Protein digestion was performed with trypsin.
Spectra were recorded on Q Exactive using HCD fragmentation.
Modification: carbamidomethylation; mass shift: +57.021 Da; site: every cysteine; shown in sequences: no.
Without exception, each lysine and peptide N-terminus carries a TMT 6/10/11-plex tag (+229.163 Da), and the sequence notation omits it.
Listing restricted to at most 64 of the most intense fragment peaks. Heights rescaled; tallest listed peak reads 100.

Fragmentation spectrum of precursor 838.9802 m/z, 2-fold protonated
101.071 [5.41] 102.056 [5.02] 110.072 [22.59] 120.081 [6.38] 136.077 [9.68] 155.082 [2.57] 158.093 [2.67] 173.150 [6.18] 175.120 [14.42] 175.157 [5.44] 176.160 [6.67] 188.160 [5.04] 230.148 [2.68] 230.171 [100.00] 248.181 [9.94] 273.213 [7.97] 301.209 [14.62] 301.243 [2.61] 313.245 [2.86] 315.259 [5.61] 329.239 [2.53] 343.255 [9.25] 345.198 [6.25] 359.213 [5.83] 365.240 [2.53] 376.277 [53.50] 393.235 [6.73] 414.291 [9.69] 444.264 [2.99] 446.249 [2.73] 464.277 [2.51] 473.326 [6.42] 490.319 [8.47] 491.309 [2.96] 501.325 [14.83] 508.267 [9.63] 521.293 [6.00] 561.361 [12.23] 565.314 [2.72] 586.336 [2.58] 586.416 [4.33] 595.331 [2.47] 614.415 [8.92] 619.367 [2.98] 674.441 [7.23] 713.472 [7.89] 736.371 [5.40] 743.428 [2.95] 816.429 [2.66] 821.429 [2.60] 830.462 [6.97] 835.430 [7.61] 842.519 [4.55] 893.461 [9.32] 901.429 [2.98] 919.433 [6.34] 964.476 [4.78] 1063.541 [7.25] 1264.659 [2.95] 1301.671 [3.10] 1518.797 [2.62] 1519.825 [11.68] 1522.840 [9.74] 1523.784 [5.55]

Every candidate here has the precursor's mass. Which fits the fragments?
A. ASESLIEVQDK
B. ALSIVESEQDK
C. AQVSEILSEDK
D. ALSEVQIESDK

ALSIVESEQDK, listed as B.

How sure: 0.99
Explained peaks:
cleaved tag: 230.17
y1: 376.28
b3: 501.33
b1: 301.21
b2: 414.29
b4: 614.42
a1: 273.21
b5: 713.47
y5: 835.43
y7: 1063.54
p-NH3(2+): 830.46
a3: 473.33
Q immonium: 101.07
E immonium: 102.06
y6: 964.48
b6: 842.52
a4: 586.42
b10: 1301.67
y3: 619.37
y2: 491.31